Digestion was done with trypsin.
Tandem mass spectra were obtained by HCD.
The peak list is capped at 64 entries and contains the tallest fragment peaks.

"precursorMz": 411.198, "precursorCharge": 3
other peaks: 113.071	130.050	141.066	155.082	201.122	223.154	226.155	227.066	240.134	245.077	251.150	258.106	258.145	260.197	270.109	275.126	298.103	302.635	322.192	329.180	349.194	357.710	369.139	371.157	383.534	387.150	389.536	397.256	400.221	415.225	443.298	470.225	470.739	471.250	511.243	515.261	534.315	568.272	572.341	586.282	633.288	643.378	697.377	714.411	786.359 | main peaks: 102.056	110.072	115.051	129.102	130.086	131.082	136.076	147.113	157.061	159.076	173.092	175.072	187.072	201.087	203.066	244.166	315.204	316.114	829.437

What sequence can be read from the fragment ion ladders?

From precursor m/z 411.198 and charge 3+, the neutral mass comes to 1230.572 Da.

The y ions, taken from the C-terminus, build up from water plus a proton (19.018):
y1 147.113: +128.095 = K
y2 244.166: +97.053 = P
y3 315.204: +71.038 = A
y4 443.298: +128.094 = K
y5 572.341: +129.043 = E
y6 643.378: +71.037 = A
y7 714.411: +71.033 = A
y8 829.437: +115.026 = D
Between the last y ion and the whole peptide (MH+): 402.14 = an unresolved gap

That gives <402.14>DAAEKAPK; these steps do not settle the rest.

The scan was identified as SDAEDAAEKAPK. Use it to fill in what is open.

SDAE weighs 402.139, for the gap of 402.14.
Total: 1230.573 Da calculated, 1230.572 Da from the precursor.

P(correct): 0.99
Fragment matches:
147.113 y1 +K
244.166 y2 +P
315.204 y3 +A
443.298 y4 +K
572.341 y5 +E
643.378 y6 +A
322.192 y6 2+
714.411 y7 +A
357.710 y7 2+
829.437 y8 +D
415.225 y8 2+
515.261 y10 2+ +AE
203.066 b2 +SD
129.102 y1-H2O
130.086 y1-NH3
226.155 y2-H2O
349.194 y7-NH3 2+
470.739 y9-H2O 2+
175.072 a2
258.106 DAA internal
298.103 DAE-H2O internal
316.114 DAE internal
329.180 AEK internal
387.150 AEDA internal
400.221 AAEK internal
102.056 imm. E